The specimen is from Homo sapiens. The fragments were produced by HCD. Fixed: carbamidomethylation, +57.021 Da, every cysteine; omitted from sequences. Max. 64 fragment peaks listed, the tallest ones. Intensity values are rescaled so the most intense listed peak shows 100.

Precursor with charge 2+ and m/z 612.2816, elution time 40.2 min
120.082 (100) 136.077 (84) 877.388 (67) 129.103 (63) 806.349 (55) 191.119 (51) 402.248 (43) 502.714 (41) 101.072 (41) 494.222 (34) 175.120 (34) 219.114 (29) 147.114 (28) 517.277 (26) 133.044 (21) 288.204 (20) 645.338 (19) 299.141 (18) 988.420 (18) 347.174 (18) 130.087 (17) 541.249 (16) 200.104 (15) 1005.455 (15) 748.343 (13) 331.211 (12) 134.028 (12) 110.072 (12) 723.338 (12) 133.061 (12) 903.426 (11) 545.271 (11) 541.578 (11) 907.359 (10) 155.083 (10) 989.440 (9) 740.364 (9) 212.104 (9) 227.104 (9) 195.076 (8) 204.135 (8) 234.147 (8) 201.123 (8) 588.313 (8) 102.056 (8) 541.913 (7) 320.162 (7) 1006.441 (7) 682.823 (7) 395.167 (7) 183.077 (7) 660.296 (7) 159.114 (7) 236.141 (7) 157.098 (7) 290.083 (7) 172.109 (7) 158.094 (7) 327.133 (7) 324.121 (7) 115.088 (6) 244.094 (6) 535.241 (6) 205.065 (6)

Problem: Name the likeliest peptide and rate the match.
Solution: FAQACQ[Deamidated]DAGVR, confident, 99%

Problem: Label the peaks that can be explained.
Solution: 120.08 is imm. F; 877.39 is y8; 129.10 is int GV-CO; 806.35 is y7; 191.12 is a2; 402.25 is y4; 101.07 is imm. Q; 494.22 is y9-H2O++; 175.12 is y1; 219.11 is b2; 517.28 is y5; 133.04 is imm. C(cam); 988.42 is y9-NH3; 347.17 is b3; 200.10 is int AQ; 1005.46 is y9; 331.21 is y3; 395.17 is y7-NH3++; 157.10 is int GV; 290.08 is int CQ[Deamidated]; 172.11 is int AQ-CO; 158.09 is y1-NH3; 244.09 is int DAG

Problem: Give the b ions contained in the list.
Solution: b2 and b3.

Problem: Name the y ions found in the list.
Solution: y1, y3, y4, y5, y7, y8 and y9.

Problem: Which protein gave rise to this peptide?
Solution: Pyruvate carboxylase, mitochondrial (PC, P11498), residues 127 to 137.

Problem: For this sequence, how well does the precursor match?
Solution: Against the calculated m/z of 612.2773, the error is +7.0 ppm.